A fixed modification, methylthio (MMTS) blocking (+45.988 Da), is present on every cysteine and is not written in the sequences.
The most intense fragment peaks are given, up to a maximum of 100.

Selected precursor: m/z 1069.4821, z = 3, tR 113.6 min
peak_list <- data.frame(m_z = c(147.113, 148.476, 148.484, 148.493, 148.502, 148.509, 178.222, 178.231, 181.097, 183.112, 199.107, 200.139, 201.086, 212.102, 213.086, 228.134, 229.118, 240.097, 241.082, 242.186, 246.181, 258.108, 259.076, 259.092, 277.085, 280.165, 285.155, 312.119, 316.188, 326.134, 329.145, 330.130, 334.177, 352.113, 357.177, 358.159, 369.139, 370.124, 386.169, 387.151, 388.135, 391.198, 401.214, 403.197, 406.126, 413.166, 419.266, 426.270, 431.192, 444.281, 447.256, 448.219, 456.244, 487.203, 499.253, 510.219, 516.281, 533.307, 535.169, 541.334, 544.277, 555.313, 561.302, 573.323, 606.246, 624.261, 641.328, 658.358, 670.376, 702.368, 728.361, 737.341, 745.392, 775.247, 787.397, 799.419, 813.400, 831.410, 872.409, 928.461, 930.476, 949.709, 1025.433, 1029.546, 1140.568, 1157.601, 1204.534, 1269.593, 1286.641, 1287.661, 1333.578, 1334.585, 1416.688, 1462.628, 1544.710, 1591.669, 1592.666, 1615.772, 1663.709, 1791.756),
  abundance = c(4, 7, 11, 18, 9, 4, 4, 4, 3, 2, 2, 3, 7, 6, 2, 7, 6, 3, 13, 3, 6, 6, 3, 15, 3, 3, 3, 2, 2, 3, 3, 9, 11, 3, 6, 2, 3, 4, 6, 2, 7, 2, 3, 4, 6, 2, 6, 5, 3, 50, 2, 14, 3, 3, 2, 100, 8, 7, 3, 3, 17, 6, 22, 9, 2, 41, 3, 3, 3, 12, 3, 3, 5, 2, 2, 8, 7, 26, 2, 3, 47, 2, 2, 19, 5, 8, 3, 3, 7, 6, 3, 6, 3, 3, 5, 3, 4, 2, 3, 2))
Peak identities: y1 147.113, y2 246.181, y4 444.281, y5 573.323, y6 702.368, y7 831.410, y8 930.476, y9 1029.546, y10 1157.601, y11 1286.641, y14 1615.772, b2 242.186, b5 541.334, b6 670.376, b7 799.419, b8 928.461, b10 1204.534, b11 1333.578, b12 1462.628, b13 1591.669, b15 1791.756, y4-H2O 426.270, y5-H2O 555.313, y7-H2O 813.400, y10-NH3 1140.568, int(EEA-H2O) 312.119, int(EEA) 330.130, int(EQV) 357.177, int(EVE) 358.159, int(EEQ-H2O) 369.139, int(EEE-H2O) 370.124, int(EEQ) 387.151, int(EEE) 388.135, int(EEM[Oxidation]) 406.126, int(EQVV) 456.244, int(EVEE) 487.203, int(EEEM[Oxidation]) 535.169, b13 isotope 1592.666
Match: IKAEVEEEM[Oxidation]EEEEAEEEQVVEEEPTVK (firm)
Modifications: oxidation on M9; Theoretical neutral mass: 3205.4232 Da; Backbone bonds with an ion: 20 of 26; Source protein: Nucleolar protein 58 (Nop58, Q6DFW4)

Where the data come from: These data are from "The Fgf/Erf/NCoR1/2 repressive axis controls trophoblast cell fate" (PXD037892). The sample was obtained from Mus musculus. Experimental condition: strain: TSGFP trophoblast stem cell line; material: trophoblast stem cells; genotype: Tbl1x-3xFlag overexpression; treatment: PD0325901; dose: 3 µM; extract: anti-FLAG co-immunoprecipitation of nuclear extract, on-bead digest; method: Orbitrap Fusion Lumos. Cleavage enzyme: trypsin. Fragmentation method: HCD.